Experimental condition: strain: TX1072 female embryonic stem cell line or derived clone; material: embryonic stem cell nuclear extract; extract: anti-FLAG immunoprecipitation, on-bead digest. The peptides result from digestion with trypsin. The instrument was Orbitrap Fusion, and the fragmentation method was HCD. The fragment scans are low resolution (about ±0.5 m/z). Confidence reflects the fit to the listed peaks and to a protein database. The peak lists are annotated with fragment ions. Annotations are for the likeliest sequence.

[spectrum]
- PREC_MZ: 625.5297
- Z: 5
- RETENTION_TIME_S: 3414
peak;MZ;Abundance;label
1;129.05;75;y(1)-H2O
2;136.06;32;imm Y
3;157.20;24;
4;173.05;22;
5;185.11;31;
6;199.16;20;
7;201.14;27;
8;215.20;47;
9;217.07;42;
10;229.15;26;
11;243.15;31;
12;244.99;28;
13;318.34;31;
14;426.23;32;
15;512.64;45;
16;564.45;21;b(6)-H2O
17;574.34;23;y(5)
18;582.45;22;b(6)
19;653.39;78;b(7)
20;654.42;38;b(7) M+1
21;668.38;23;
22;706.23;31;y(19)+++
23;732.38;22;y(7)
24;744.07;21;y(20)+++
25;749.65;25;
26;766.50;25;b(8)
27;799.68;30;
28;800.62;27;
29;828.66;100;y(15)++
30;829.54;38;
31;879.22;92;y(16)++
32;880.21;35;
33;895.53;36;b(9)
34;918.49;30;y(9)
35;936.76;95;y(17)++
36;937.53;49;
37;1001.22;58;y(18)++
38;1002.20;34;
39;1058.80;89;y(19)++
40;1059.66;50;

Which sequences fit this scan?
KVPGVTAIELDEDTGTFRIYGESAEAVKK
Conf.: high, 99%

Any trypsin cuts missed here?
After K1, R18 and K28; 3 in total.

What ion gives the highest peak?
The ion y(15)++ gives the peak at m/z 828.66; it corresponds to the last 15 residues (GTFRIYGESAEAVKK), charge 2+.